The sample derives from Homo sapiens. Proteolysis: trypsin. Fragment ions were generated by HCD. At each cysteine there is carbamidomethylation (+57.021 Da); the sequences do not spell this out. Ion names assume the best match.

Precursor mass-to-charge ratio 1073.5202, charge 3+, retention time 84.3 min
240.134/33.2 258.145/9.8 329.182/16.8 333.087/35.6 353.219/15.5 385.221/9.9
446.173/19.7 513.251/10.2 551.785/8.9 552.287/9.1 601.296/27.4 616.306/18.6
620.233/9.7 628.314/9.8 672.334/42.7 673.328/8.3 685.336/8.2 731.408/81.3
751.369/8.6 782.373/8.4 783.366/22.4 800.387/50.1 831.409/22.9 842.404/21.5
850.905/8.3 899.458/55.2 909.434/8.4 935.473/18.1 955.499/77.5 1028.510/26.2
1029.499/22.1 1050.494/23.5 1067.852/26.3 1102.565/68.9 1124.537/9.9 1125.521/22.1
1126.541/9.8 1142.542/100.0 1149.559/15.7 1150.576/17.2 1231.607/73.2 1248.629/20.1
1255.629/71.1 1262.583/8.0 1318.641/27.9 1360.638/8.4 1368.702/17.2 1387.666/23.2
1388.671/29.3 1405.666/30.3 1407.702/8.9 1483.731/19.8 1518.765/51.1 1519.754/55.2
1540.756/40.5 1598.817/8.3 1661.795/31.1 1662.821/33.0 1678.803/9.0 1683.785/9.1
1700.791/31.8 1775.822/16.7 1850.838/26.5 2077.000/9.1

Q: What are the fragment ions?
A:
240.13	b2-H2O
258.15	b2
333.09	int(CGD)
385.22	y3
446.17	int(LCGD)
551.79	b9^2+
552.29	b9^2+ M+1
601.30	y5
616.31	b10^2+
628.31	y11^2+
672.33	y6
751.37	b13-NH3^2+
782.37	y7-H2O
783.37	y7-NH3
800.39	y7
842.40	b7
850.91	y15^2+
899.46	y8
955.50	b8
1028.51	y9
1050.49	y19-NH3^2+
1067.85	p-NH3^3+
1102.57	b9
1124.54	y10-H2O
1125.52	y10-NH3
1142.54	y10
1231.61	b10
1255.63	y11
1318.64	b11
1368.70	y12
1387.67	b12-H2O
1388.67	b12-H2O M+1
1405.67	b12
1483.73	y13
1518.77	b13
1540.76	y14
1678.80	b14
1683.79	y15-NH3
1700.79	y15
1850.84	b16
2077.00	b18

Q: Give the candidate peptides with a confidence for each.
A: {"(carb)-TIQNGRELFESSLCGDLLNEVQASEHTK": "99%"}

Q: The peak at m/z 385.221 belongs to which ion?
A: The ion at m/z 385.221 is y3, corresponding to the last 3 residues (HTK), charge 1+.

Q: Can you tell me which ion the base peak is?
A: It is y10 at m/z 1142.542: the last 10 residues (NEVQASEHTK), charge 1+.

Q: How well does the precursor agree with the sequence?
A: Error in ppm: +2.4 (calculated m/z 1073.5176).

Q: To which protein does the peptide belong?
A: Histone-lysine N-methyltransferase NSD3 (NSD3, Q9BZ95), residues 160 to 187.